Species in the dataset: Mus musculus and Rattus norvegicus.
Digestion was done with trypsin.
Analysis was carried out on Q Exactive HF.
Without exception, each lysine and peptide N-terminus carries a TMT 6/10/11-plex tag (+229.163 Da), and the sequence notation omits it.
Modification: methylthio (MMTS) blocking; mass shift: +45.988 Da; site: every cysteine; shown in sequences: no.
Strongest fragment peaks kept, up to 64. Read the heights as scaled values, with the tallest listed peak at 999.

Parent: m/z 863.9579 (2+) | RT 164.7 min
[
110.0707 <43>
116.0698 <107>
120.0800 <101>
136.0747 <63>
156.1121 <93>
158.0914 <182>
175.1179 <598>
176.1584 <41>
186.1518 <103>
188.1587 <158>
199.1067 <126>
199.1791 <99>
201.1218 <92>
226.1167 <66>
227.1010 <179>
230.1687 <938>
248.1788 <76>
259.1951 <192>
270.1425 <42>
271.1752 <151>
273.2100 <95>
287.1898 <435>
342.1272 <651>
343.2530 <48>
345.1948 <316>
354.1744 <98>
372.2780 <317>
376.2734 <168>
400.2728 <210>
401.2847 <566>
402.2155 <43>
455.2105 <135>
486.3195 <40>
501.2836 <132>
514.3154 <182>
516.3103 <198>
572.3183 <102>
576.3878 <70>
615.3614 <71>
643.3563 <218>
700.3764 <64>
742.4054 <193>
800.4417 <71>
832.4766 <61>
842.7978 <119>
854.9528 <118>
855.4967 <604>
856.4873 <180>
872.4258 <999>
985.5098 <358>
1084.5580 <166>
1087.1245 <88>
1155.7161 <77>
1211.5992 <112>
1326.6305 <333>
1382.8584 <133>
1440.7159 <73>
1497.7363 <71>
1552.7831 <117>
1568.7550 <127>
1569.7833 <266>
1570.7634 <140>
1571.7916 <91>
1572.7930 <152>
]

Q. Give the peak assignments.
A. 175.1179 -> y1 +R | 401.2847 -> y3 +LL | 516.3103 -> y4 +D | 742.4054 -> y6 +PE | 1084.5580 -> y10 | 1440.7159 -> y13 +INE | 287.1898 -> b1 +G | 400.2728 -> b2 +I | 514.3154 -> b3 +N | 643.3563 -> b4 +E | 700.3764 -> b5 +G | 872.4258 -> b7 +GD | 985.5098 -> b8 +L | 1211.5992 -> b10 +PE | 1326.6305 -> b11 +D | 1552.7831 -> b13 +LL | 158.0914 -> y1-NH3 | 271.1752 -> y2-NH3 | 259.1951 -> a1 | 372.2780 -> a2 | 486.3195 -> a3 | 615.3614 -> a4 | 854.9528 -> precursor-H2O²⁺ | 199.1067 -> PE-CO internal | 227.1010 -> PE internal | 342.1272 -> PED internal | 455.2105 -> DLPE internal | 230.1687 -> intact tag

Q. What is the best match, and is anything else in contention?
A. GINEGGDLPEDLLR
Confidence in the match: 99%